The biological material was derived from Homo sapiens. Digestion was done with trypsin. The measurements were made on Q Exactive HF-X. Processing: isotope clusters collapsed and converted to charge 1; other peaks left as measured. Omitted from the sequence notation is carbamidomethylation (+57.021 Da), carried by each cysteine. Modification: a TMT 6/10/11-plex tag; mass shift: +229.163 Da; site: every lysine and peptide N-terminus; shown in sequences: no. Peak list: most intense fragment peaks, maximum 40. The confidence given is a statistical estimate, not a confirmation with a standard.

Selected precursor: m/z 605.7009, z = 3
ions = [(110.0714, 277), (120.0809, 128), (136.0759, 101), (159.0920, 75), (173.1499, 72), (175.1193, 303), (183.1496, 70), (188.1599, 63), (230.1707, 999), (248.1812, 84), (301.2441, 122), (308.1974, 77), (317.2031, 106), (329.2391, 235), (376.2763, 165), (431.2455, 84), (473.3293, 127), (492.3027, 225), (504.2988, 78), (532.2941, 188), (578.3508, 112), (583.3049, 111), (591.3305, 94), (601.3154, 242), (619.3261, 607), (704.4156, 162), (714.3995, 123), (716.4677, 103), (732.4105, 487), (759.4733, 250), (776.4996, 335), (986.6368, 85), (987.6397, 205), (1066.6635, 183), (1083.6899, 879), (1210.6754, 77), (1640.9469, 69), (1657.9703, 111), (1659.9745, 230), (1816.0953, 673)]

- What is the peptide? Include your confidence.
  {"SNTSLPPLPFKR": "99%"}

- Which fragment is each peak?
  175.1193 → y1
776.4996 → y4
986.6368 → y6
1083.6899 → y7
317.2031 → b1
431.2455 → b2
532.2941 → b3
619.3261 → b4
732.4105 → b5
759.4733 → y4-NH3
1066.6635 → y7-NH3
601.3154 → b4-H2O
714.3995 → b5-H2O
504.2988 → a3
591.3305 → a4
704.4156 → a5
308.1974 → int LPP
120.0809 → imm F
230.1707 → tag ion

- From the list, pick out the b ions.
  b1, b2, b3, b4 and b5.

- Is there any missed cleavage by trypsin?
  Count: 1. Location: after K11.

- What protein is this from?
  Proliferation marker protein Ki-67 (MKI67, P46013), residues 2987 to 2998.

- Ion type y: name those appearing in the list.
  y1, y4, y6 and y7.